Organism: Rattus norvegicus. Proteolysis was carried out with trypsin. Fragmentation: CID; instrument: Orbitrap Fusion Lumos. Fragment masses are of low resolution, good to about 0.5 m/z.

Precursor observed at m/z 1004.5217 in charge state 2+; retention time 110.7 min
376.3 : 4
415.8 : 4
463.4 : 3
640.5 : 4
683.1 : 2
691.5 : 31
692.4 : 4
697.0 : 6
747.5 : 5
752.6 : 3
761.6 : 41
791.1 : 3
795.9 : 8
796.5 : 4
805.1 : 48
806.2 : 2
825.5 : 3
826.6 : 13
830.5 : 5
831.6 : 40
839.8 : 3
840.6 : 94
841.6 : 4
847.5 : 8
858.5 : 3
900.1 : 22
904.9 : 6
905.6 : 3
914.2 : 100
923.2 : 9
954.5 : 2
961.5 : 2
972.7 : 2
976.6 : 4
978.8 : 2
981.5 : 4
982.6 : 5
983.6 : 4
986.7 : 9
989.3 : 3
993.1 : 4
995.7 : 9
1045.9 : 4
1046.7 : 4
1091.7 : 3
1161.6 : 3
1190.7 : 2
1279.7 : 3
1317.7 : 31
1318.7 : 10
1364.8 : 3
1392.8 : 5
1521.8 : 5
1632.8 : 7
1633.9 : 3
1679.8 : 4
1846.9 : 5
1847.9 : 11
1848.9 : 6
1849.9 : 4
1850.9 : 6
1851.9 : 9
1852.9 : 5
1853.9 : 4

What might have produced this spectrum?
[+304.2071]-ASLDRPFTSLESAFY
Assignment confidence: 99%
Not ruled out: none in contention

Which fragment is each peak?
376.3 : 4 [b1+]
415.8 : 4 [n/a]
463.4 : 3 [b2+]
640.5 : 4 [n/a]
683.1 : 2 [n/a]
691.5 : 31 [b4+]
692.4 : 4 [b4+ iso1]
697.0 : 6 [n/a]
747.5 : 5 [n/a]
752.6 : 3 [n/a]
761.6 : 41 [b11++]
791.1 : 3 [n/a]
795.9 : 8 [b12-H2O++]
796.5 : 4 [n/a]
805.1 : 48 [b12++]
806.2 : 2 [n/a]
825.5 : 3 [n/a]
826.6 : 13 [n/a]
830.5 : 5 [b5-NH3+]
831.6 : 40 [b13-H2O++]
839.8 : 3 [n/a]
840.6 : 94 [b13++]
841.6 : 4 [n/a]
847.5 : 8 [b5+]
858.5 : 3 [n/a]
900.1 : 22 [n/a]
904.9 : 6 [n/a]
905.6 : 3 [n/a]
914.2 : 100 [b14++]
923.2 : 9 [n/a]
954.5 : 2 [n/a]
961.5 : 2 [n/a]
972.7 : 2 [n/a]
976.6 : 4 [n/a]
978.8 : 2 [n/a]
981.5 : 4 [n/a]
982.6 : 5 [n/a]
983.6 : 4 [n/a]
986.7 : 9 [n/a]
989.3 : 3 [n/a]
993.1 : 4 [n/a]
995.7 : 9 [precursor-H2O++]
1045.9 : 4 [n/a]
1046.7 : 4 [y9-H2O+]
1091.7 : 3 [b7+]
1161.6 : 3 [y10+]
1190.7 : 2 [n/a]
1279.7 : 3 [b9+]
1317.7 : 31 [y11+]
1318.7 : 10 [y11+ iso1]
1364.8 : 3 [a10+]
1392.8 : 5 [b10+]
1521.8 : 5 [b11+]
1632.8 : 7 [y14+]
1633.9 : 3 [y14+ iso1]
1679.8 : 4 [b13+]
1846.9 : 5 [n/a]
1847.9 : 11 [n/a]
1848.9 : 6 [n/a]
1849.9 : 4 [n/a]
1850.9 : 6 [n/a]
1851.9 : 9 [n/a]
1852.9 : 5 [n/a]
1853.9 : 4 [n/a]

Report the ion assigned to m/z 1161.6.
mz=1161.6; ion=y10+; description=the last 10 residues (PFTSLESAFY), charge 1+

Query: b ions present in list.
b1, b2, b4, b5, b7, b9, b10, b11, b12, b13 and b14.

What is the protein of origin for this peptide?
Dolichyl-diphosphooligosaccharide--protein glycosyltransferase subunit 2 (Rpn2, P25235), residues 39 to 53.